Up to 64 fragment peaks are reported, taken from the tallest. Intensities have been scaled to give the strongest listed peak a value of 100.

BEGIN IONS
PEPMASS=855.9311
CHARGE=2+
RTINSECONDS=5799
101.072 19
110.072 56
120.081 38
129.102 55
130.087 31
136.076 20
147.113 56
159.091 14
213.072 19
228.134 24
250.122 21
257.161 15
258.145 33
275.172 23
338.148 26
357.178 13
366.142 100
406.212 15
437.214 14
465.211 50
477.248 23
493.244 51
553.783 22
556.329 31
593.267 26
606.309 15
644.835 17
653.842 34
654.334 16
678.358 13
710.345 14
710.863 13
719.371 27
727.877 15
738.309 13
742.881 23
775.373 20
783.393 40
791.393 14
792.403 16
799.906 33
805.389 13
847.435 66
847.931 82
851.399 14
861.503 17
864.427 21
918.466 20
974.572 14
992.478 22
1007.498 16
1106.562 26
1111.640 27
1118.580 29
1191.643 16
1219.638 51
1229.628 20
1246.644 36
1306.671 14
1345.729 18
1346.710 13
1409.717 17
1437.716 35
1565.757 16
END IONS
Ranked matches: {"[Acetyl]-ADHVQSLAQLENLCK": "99%"}
Mods: acetylation on the N-terminus; Formula: C72H119N21O25S; Theoretical neutral mass: 1709.8407 Da; Intensity explained: 45%; Backbone bonds with an ion: 9 of 14; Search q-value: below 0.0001; Source protein: Exportin-7 (Xpo7, Q9EPK7); Residues: 2-16; Species: Mus musculus; Precursor neutral mass: 1709.848 Da
Ion assignments: 101.07 -> imm Q | 110.07 -> imm H | 129.10 -> y1-H2O | 130.09 -> y1-NH3 | 147.11 -> y1 | 250.12 -> y2 | 338.15 -> a3 | 357.18 -> int LEN | 366.14 -> b3 | 437.21 -> a4 | 465.21 -> b4 | 477.25 -> y4 | 593.27 -> b5 | 719.37 -> y6 | 775.37 -> b7-H2O | 847.44 -> y7 | 864.43 -> b8 | 918.47 -> y8 | 992.48 -> b9 | 1118.58 -> y10 | 1229.63 -> y11-NH3 | 1246.64 -> y11 | 1345.73 -> y12

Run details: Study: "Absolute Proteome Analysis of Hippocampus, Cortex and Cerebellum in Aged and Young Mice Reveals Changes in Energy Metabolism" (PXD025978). Derived from Mus musculus. Conditions of this sample: strain: C57BL/10J; extract: SDS lysate, MED FASP LysC and trypsin digest. Proteins were proteolysed with trypsin. These are HCD spectra acquired on Q Exactive HF.